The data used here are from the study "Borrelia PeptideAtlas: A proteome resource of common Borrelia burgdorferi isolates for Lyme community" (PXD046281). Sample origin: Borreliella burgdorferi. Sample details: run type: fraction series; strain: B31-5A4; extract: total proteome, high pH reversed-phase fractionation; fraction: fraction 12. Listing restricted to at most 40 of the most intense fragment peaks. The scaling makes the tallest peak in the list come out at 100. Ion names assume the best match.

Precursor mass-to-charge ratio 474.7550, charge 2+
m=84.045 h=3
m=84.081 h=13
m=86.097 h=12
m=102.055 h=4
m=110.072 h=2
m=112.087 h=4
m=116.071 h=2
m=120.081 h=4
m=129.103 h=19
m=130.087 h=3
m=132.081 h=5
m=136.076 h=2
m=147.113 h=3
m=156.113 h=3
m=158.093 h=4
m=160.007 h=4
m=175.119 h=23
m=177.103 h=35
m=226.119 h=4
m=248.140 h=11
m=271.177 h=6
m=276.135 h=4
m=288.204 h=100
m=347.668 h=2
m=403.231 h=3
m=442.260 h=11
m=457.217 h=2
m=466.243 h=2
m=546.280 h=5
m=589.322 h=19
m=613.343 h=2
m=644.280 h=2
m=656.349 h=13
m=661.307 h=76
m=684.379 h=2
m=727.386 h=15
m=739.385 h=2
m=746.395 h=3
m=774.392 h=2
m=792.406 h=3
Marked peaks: nothing assigned
Candidate: unassigned
Neutral mass: 947.495 Da